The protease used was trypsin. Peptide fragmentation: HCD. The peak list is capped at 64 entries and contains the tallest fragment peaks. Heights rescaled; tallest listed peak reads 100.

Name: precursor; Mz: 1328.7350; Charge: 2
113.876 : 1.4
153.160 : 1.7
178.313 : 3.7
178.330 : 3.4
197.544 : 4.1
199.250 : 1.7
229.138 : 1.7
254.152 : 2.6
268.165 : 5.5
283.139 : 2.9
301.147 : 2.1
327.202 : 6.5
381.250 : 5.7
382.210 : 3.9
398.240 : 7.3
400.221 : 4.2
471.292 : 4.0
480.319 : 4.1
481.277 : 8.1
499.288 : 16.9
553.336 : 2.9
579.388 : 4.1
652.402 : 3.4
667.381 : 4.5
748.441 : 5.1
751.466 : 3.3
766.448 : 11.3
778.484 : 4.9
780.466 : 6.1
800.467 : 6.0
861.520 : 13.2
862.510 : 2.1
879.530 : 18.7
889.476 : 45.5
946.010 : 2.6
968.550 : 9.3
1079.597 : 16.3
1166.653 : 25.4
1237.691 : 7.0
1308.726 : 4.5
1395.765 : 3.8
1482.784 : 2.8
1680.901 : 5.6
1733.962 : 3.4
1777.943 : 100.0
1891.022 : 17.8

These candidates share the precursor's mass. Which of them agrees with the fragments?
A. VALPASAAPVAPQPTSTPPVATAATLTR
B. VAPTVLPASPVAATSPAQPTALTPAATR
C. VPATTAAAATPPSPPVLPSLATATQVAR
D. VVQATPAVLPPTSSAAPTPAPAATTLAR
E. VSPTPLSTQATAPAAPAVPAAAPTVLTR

Candidate D. Matched b and y ions by option: 1 for A, 3 for B, 1 for C, 19 for D and 0 for E.

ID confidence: 99%
Fragment matches:
PAV internal	268.165
b3	327.202
PAVL internal	381.250
b4	398.240
VQAT internal	400.221
a5	471.292
b5-H2O	481.277
b5	499.288
b7	667.381
b8-H2O	748.441
b8	766.448
y8	800.467
b9-H2O	861.520
b9-NH3	862.510
b9	879.530
y19^2	889.476
y20^2	946.010
y10	968.550
y23^2	1079.597
y12	1166.653
y13	1237.691
y14	1308.726
y15	1395.765
y16	1482.784
y18	1680.901
y19	1777.943
y20	1891.022